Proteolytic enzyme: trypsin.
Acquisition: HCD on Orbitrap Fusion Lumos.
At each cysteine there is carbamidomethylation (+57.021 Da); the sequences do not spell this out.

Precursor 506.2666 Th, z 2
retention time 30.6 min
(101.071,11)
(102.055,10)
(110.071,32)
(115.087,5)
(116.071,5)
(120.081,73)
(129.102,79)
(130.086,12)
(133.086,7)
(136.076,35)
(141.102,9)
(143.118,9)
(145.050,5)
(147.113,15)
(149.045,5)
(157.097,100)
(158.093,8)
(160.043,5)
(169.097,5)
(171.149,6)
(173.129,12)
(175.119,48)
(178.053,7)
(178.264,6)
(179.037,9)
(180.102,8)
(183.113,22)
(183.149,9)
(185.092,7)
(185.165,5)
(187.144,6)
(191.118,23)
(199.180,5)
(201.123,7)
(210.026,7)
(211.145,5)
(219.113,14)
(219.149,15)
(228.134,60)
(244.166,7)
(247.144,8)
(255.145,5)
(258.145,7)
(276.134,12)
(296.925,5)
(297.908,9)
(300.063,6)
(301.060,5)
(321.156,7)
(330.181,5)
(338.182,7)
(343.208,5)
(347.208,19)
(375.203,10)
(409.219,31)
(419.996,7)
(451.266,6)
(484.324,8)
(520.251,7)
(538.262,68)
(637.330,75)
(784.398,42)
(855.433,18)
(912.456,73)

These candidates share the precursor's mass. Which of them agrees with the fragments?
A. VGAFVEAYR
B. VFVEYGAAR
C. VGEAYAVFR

VGAFVEAYR, candidate A.

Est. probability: 0.99
Assigned peaks:
  175.119 y1
  338.182 y2
  409.219 y3
  538.262 y4
  637.330 y5
  784.398 y6
  855.433 y7
  912.456 y8
  157.097 b2
  228.134 b3
  375.203 b4
  158.093 y1-NH3
  321.156 y2-NH3
  520.251 y4-H2O
  129.102 a2
  347.208 a4
  191.118 AF-CO internal
  219.113 AF internal
  219.149 FV-CO internal
  247.144 FV internal
  276.134 GAF internal
  102.055 imm. E
  120.081 imm. F
  136.076 imm. Y